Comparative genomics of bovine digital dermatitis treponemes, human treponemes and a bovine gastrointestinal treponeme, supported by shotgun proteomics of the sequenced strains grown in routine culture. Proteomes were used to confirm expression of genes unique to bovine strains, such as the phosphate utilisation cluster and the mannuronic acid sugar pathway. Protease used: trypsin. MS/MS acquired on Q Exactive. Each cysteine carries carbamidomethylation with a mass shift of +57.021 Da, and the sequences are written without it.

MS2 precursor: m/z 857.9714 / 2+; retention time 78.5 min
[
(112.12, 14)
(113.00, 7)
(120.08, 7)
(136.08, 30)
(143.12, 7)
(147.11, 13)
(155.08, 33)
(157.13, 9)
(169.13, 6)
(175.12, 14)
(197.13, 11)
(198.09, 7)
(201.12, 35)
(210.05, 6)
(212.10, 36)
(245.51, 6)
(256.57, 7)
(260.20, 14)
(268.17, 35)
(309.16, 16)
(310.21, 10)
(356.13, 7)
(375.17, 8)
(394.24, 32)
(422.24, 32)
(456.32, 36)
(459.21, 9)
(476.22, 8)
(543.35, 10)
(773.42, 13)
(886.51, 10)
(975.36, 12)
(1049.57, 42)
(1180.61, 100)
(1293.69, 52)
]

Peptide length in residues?
Residue count: 16.

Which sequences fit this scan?
PGPGLIMYIVNSVAQR
Match confidence: 0.99

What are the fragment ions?
imm. Y: 136.08
b2: 155.08
y1: 175.12
internal GPG: 212.10
internal PGL: 268.17
b4: 309.16
a5: 394.24
b5: 422.24
y7: 773.42
y8: 886.51
y9: 1049.57
y10: 1180.61
y11: 1293.69